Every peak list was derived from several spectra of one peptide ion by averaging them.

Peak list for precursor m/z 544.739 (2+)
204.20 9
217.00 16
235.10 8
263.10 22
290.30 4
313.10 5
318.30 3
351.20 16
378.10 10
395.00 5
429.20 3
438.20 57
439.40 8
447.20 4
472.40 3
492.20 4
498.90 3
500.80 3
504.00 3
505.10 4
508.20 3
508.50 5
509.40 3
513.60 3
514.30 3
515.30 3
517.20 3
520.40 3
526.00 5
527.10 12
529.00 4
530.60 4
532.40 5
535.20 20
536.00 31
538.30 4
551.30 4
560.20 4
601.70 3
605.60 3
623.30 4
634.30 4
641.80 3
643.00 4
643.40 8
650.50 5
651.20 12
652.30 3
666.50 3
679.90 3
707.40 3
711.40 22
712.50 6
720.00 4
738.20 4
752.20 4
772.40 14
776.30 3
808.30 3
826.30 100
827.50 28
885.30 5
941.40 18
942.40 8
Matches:
1) FDDC[Carbamidomethyl]ISFGK, 99%
Explained intensity: 60%; Cleavages seen: 8 of 8; Source protein: 3,4-dihydroxy-2-butanone 4-phosphate synthase (SPBC23E6.06c, O60181); Location: 176-184; Organism: Schizosaccharomyces pombe
Fragment matches:
204.20,y2
235.10,a2
263.10,b2
351.20,y3
378.10,b3
438.20,y4
439.40,y4 13C
536.00,p-H2O²⁺
538.30,b4
551.30,y5
651.20,b5
652.30,b5 13C
711.40,y6
712.50,y6 13C
738.20,b6
808.30,y7-H2O
826.30,y7
885.30,b7
941.40,y8
942.40,b8

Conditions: Organism(s): Schizosaccharomyces pombe. Fragmented using CID. Expect fragment mass errors of up to 0.5 m/z.